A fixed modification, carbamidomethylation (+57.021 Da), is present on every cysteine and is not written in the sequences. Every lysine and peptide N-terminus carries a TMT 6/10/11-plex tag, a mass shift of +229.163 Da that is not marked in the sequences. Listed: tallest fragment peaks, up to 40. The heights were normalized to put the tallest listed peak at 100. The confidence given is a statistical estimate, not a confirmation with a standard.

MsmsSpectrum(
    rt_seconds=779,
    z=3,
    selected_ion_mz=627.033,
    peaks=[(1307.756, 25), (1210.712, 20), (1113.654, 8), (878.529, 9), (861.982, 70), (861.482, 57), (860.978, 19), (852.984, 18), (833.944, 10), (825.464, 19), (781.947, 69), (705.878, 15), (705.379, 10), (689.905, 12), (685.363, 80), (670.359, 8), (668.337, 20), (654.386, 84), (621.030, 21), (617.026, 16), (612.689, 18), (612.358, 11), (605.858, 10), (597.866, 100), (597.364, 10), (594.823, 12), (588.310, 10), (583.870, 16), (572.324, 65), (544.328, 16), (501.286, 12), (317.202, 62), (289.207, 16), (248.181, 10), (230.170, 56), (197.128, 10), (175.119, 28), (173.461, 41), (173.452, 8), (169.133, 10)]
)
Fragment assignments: 597.866 = b8²⁺ | 654.386 = y10²⁺ | 685.363 = y6 | 781.947 = y13²⁺ | 572.324 = b4 | 317.202 = b1 | 230.170 = cleaved tag | 175.119 = y1 | 1307.756 = y10 | 621.030 = precursor-H2O³⁺ | 668.337 = y6-NH3 | 1210.712 = y9 | 852.984 = b13²⁺ | 544.328 = a4 | 289.207 = a1 | 501.286 = b3 | 689.905 = y11²⁺ | 588.310 = y5 | 605.858 = y9²⁺ | 1113.654 = y8
Rank 1: SPSAPPAKPPSTQR
Confidence in the match: 99%
Modifications: only the fixed ones
Elemental formula: C77[13C]8H141N21[15N]2O24
Calculated mass: 1878.0729 Da
Share of listed intensity explained: 66%
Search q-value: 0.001
Protein match: A-kinase anchor protein 4 (AKAP4, Q5JQC9)
Protein's organism: Homo sapiens
Order not shown by the fragments: P2-S3, A7-K8, P10-Q13

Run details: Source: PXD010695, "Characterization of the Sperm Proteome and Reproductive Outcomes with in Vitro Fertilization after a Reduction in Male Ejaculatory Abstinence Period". Biological source: Homo sapiens. The sample: material: sperm from semen; clinical group: normal. enzyme=trypsin. The spectra come from Orbitrap Fusion, and fragmentation was by HCD.